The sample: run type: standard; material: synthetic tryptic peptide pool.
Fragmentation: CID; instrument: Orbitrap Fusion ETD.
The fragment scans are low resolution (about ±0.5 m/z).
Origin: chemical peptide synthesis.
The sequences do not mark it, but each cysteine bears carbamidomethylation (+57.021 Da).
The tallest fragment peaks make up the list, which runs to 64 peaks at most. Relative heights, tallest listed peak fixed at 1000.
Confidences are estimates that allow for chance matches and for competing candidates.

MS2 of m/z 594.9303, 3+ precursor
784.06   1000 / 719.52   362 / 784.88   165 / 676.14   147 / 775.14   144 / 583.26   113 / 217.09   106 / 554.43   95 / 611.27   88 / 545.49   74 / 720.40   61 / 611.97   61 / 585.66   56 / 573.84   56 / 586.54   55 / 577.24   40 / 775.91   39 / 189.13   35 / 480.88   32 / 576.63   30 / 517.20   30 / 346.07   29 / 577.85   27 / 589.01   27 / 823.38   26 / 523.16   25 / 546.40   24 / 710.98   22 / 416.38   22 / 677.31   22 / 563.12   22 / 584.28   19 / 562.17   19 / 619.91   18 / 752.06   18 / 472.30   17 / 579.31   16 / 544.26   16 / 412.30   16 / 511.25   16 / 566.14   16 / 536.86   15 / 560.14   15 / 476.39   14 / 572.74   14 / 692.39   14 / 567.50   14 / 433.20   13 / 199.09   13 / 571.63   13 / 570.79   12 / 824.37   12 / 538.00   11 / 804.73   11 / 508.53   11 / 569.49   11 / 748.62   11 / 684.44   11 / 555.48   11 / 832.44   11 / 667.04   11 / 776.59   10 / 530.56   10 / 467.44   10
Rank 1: SEESENRQMM[+15.9949]EQLR (prob. 70%) or SEESENRQM[+15.9949]MEQLR (prob. 30%)
The site of the modification is ambiguous.
Observed mass: 1781.769 Da
Peak labels (top candidate): 416.38 -> y3+ +QLR, 823.38 -> y6+ +MM[+15.9949]E, 554.43 -> y8++ +RQ, 719.52 -> y11++ +SEN, 784.06 -> y12++ +E, 217.09 -> b2+ +SE, 346.07 -> b3+ +E, 480.88 -> b8++, 775.14 -> y12-H2O++, 189.13 -> a2+, 676.14 -> b6+ or y10++, 824.37 -> y6+ M+1